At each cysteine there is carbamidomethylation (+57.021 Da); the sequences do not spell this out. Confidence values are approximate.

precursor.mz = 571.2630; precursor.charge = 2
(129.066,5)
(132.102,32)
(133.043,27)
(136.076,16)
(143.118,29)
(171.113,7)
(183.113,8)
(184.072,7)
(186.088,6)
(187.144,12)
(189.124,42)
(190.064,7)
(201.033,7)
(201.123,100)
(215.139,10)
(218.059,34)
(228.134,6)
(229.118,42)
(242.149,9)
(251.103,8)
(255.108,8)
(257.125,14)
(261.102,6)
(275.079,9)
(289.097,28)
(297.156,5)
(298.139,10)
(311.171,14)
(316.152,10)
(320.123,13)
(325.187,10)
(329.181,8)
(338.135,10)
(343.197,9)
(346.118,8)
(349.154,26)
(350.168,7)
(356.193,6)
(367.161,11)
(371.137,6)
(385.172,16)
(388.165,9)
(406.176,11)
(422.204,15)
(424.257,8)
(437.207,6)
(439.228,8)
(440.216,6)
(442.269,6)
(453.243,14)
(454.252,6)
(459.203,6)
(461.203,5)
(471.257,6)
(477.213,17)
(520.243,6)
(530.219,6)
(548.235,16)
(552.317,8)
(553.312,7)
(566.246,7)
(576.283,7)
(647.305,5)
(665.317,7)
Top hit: DLSSYVAGCGL
How sure: firm
Modifications: only the fixed ones
Formula: C48H76N12O18S
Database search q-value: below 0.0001
Precursor neutral mass: 1140.511 Da
Labelled peaks: y1 132.102, y2 189.124, y3 349.154, y4 406.176, y5 477.213, y6 576.283, b2 229.118, b3 316.152, b5 566.246, b6 665.317, y2-H2O 171.113, y4-H2O 388.165, b3-H2O 298.139, b4-H2O 385.172, b5-H2O 548.235, b6-H2O 647.305, a2 201.123, internal AG 129.066, internal GC-CO 190.064, internal GC 218.059, internal VAG 228.134, internal SY 251.103, internal GCG 275.079, internal AGC 289.097, internal SSY-H2O 320.123, internal SSY 338.135, internal AGCG 346.118, internal SYV 350.168, internal SSYV 437.207, imm. C(cam) 133.043, imm. Y 136.076

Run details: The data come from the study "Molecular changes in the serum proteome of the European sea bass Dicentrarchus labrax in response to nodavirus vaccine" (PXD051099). Taxonomy: Dicentrarchus labrax. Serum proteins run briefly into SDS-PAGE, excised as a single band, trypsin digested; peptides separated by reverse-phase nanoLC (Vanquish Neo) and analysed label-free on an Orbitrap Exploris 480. Experimental condition: material: blood serum. Protein cleavage by trypsin. Acquisition was done on Orbitrap Exploris 480.